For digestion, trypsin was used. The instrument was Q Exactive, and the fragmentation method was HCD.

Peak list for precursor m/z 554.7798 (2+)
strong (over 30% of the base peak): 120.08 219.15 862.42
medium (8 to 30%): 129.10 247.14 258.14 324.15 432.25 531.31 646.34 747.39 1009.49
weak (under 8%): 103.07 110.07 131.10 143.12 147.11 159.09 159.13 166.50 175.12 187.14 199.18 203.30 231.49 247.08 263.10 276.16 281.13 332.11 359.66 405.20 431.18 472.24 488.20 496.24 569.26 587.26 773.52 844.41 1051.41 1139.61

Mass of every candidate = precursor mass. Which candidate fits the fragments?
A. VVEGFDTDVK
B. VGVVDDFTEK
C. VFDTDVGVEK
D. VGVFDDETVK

VFDTDVGVEK (C). Matched b and y ions per candidate: 2 for A, 3 for B, 9 for C and 2 for D.

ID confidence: firm
Peak identities:
m/z 147.11: y1
m/z 276.16: y2
m/z 432.25: y4
m/z 531.31: y5
m/z 646.34: y6
m/z 747.39: y7
m/z 862.42: y8
m/z 1009.49: y9
m/z 247.14: b2
m/z 129.10: y1-H2O
m/z 258.14: y2-H2O
m/z 844.41: y8-H2O
m/z 496.24: y9-H2O^2
m/z 219.15: a2
m/z 263.10: int FD
m/z 332.11: int DTD
m/z 431.18: int DTDV
m/z 120.08: Imm-F